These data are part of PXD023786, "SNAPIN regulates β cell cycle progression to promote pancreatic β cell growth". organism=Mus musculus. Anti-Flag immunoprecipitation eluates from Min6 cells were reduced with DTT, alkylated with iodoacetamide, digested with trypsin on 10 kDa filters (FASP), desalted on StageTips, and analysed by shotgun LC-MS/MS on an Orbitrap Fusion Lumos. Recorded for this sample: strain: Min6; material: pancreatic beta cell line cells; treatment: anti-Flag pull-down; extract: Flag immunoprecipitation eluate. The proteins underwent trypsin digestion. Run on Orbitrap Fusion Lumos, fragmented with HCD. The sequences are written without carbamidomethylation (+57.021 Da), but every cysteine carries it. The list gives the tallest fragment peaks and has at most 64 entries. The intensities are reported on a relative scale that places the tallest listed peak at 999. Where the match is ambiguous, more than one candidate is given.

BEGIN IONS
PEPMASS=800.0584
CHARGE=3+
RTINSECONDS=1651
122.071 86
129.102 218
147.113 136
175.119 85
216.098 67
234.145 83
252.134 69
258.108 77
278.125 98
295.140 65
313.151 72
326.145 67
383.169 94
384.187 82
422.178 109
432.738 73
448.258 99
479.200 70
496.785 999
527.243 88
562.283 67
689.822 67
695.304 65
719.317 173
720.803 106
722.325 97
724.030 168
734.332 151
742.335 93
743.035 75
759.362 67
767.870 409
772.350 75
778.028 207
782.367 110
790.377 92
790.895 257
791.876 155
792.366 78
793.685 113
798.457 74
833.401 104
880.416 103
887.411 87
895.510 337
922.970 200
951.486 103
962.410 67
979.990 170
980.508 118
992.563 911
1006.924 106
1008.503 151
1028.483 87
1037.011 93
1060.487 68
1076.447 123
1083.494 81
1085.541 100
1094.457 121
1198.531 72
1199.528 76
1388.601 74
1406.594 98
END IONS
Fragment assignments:
y1+	147.113
y9+	798.457
y10+	895.510
y10++	448.258
y11+	992.563
y11++	496.785
y23++	951.486
y24++	979.990
y25++	1008.503
y26++	1037.011
y28+++	743.035
b5+	326.145
b6+	383.169
b17+	1094.457
b20+	1406.594
y1-H2O+	129.102
b7-H2O+	422.178
b8-H2O+	479.200
b15-H2O+	962.410
b17-H2O+	1076.447
b20-H2O+	1388.601
internal SQ	216.098
internal PPG	252.134
internal PSQ-H2O	295.140
internal PSQ	313.151
Sequence: GGGPGGGGPGGGGASGGPSQPPGGGGPGIRK
Probability correct: 0.90
Mods: none
Molecular formula: C98H156N36O35
Theoretical neutral mass: 2397.1534 Da
Error: -0.0 ppm
Bond coverage: 10 of 30
Source protein: Far upstream element-binding protein 2 (Khsrp, Q3U0V1)
Residues: 42-72
Neutral mass: 2397.153 Da
Specificity: one end was not made by the enzyme
Residues whose order the peaks leave open: P4-G5, P9-G17, P18-Q20, G23-R30